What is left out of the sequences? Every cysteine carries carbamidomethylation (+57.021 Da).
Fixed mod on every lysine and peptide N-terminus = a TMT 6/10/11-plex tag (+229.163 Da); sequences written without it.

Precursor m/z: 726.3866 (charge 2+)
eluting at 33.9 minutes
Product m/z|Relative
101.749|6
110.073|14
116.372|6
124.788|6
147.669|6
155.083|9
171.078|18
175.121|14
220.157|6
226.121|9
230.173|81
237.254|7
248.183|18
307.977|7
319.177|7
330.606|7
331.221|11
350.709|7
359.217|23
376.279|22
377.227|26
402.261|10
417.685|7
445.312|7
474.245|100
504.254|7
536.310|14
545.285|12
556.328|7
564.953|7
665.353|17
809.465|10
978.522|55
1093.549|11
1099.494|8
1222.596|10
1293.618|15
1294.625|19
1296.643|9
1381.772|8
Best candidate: EN(deam)AELECK
Certainty: very high, 99%
Chemical formula: C55[13C]8H104N12[15N]2O22S
Calculated monoisotopic mass: 1450.7379 Da
Precursor error: +14.3 ppm
Explained intensity: 54%
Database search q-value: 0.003
Order not shown by the fragments: E4-L5
Peak annotations:
ion	m/z
whole tag	230.17
a1	331.22
b1	359.22
y1	376.28
b2	474.25
y2	536.31
b3	545.29
y3	665.35
y6	978.52
y7	1093.55

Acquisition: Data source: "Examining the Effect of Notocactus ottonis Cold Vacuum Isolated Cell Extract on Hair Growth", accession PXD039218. The sample: organism: Mus musculus; material: skin; treatment: vehicle (propylene glycol, ethanol, water); time: 1 week; fraction: 4. The proteins were cleaved with trypsin. Spectra were recorded on Q Exactive using HCD fragmentation.